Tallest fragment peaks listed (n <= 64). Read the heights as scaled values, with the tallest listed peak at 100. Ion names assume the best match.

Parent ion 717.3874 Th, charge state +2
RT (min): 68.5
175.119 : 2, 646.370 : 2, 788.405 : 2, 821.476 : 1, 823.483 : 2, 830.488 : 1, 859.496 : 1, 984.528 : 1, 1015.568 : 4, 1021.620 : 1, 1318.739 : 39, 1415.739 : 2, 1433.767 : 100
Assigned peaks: y1 = 175.12; y5 = 646.37; b7 = 788.41; y7 = 830.49; b9 = 984.53; y9 = 1015.57; y11 = 1318.74; p = 1433.77
Putative IDs: {"DFRGQLAPVFQR": "very strong, 99%"}
PTMs: none
Molecular formula: C65H100N20O17
Theoretical neutral mass: 1432.7575 Da
Error: +1.9 ppm
Intensity explained: 95%
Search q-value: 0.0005
Taxon: Homo sapiens

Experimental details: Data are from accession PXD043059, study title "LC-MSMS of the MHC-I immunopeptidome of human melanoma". The sample under study is from Homo sapiens. The sample: extract: MHC class I immunoprecipitated peptides. The experiment did not involve protease digestion of the sample. Which instrument? orbitrap.